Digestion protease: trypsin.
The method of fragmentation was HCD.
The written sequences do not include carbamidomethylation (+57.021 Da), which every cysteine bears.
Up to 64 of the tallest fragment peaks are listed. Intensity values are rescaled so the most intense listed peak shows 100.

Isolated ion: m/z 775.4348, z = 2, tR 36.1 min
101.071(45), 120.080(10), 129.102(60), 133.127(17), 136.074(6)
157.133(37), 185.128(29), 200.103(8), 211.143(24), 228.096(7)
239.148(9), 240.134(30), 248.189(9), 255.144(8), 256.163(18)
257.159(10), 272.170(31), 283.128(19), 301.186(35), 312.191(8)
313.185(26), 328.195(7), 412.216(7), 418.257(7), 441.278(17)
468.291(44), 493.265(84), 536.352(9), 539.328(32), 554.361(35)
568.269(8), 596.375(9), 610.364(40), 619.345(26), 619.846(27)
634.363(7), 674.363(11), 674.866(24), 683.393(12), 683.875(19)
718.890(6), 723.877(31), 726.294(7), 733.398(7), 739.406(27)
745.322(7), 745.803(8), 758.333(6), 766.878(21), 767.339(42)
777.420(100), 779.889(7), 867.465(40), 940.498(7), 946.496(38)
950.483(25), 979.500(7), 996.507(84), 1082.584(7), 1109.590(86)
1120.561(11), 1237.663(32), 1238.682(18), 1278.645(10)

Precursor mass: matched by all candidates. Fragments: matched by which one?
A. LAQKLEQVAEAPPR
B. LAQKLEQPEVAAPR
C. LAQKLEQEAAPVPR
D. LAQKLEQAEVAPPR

Selected: C, LAQKLEQEAAPVPR.

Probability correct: 99%
Assignments: y10 = 1109.590 | y9 = 996.507 | Imm-Q = 101.071 | y4 = 468.291 | y6 = 610.364 | y8 = 867.465 | a2 = 157.133 | b5 = 554.361 | y5 = 539.328 | y2 = 272.170 | int. AAP = 240.134 | b2 = 185.128 | y11++ M+1 = 619.846 | y7 = 739.406 | b3 = 313.185 | y11++ = 619.345 | y12-NH3++ = 674.866 | b4 = 441.278 | y12-H2O++ = 674.363 | int. QK = 257.159 | b5-H2O = 536.352 | y2-NH3 = 255.144 | int. AQ = 200.103 | b8 = 940.498 | int. AQK = 328.195 | b10 = 1082.584 | y13++ = 718.890